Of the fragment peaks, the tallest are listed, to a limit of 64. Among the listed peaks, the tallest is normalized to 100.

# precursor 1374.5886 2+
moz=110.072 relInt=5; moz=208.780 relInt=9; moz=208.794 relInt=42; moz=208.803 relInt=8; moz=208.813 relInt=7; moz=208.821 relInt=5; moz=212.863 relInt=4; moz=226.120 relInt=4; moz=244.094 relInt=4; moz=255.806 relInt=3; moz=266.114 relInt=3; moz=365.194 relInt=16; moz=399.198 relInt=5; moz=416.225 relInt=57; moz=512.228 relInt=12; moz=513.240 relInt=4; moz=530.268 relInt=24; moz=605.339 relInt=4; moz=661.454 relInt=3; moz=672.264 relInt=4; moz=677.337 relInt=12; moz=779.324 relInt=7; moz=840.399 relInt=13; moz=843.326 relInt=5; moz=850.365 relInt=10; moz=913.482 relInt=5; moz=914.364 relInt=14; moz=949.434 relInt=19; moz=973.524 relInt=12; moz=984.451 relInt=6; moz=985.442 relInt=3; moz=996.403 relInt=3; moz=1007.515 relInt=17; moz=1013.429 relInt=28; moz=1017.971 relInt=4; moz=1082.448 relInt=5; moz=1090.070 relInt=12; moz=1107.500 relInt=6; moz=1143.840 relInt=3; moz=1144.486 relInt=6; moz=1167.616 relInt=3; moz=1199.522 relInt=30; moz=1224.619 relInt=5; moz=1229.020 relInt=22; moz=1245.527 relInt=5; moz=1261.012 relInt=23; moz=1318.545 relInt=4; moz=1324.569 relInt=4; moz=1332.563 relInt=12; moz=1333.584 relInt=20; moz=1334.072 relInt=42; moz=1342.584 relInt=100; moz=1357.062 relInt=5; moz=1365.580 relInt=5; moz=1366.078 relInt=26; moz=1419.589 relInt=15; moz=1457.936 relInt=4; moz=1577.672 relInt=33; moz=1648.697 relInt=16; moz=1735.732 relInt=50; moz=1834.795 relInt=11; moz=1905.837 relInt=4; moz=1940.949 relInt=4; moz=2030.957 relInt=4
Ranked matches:
- INHM[Oxidation]C[Carbamidomethyl]GNAVSAGTSSTC[Carbamidomethyl]GSYFNPGSR 99%
Mods: oxidation on M4, carbamidomethylation on C5 and carbamidomethylation on C17; Molecular formula: C110H170N36O41S3; Precursor error: +5.1 ppm; Explained intensity: 68%; Cleavages seen: 18 of 25; Precursor neutral mass: 2747.163 Da; Residues whose order the peaks leave open: I1-N2, G6-N7, G12-T13, G18-S19, P23-R26
Matched peaks:
mz,ion
110.072,immonium H
365.194,b3
399.198,y4-NH3
416.225,y4
512.228,b4
513.240,y5-NH3
530.268,y5
672.264,b5
677.337,y6
779.324,b7-CH4SO
840.399,y7
843.326,b7
850.365,b8-CH4SO
914.364,b8
949.434,b9-CH4SO
984.451,y9
996.403,b9-NH3
1013.429,b9
1082.448,b10-H2O
1107.500,b11-CH4SO
1144.486,y10
1229.020,y24-CH4SO²⁺
1245.527,y11
1261.012,y24²⁺
1332.563,y12
1342.584,precursor-CH4SO²⁺
1365.580,precursor-H2O²⁺
1366.078,precursor-NH3²⁺
1419.589,y13
1577.672,y15
1648.697,y16
1735.732,y17
1834.795,y18
1905.837,y19

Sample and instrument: Source organism: Homo sapiens. Experimental condition: material: stimulated saliva; extract: LysC and trypsin digest; method: nano-LC C18 reversed phase, Q Exactive HF, top12 DDA HCD. Tandem mass spectra were obtained by HCD.